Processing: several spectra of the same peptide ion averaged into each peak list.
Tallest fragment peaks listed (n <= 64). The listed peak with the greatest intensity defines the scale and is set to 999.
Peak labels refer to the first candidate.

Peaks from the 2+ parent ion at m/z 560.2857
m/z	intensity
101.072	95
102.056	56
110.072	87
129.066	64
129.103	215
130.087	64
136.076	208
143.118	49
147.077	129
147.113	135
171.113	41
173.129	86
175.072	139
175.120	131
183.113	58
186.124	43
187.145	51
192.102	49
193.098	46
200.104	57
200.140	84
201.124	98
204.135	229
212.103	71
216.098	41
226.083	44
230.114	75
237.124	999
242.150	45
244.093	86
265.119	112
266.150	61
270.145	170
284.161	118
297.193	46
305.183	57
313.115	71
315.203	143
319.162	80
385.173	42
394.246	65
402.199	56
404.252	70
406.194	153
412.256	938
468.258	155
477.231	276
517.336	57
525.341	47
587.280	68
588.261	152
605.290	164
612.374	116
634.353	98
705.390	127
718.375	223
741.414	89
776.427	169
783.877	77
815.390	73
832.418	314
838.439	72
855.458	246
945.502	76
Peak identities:
- 147.113: y1 +K
- 204.135: y2 +G
- 319.162: y3 +D
- 406.194: y4 +S
- 477.231: y5 +A
- 605.290: y6 +Q
- 718.375: y7 +L
- 832.418: y8 +N
- 945.502: y9 +L
- 175.072: b2 +SS
- 402.199: b4 +LN
- 129.103: y1-H2O
- 130.087: y1-NH3
- 186.124: y2-H2O
- 230.114: y5-H2O++
- 587.280: y6-H2O
- 588.261: y6-NH3
- 815.390: y8-NH3
- 270.145: b3-H2O
- 385.173: b4-NH3
- 147.077: a2
- 101.072: immonium Q
Shortlist:
- SSLNLQASDGK (near certain, 99%)
Formula: C45H78N14O19 | Monoisotopic mass: 1118.5568 Da | Bonds covered: 9 of 10 | Stretches of unproven order: none

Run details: The biological source of the sample is Escherichia coli. The peptide ions were fragmented by HCD.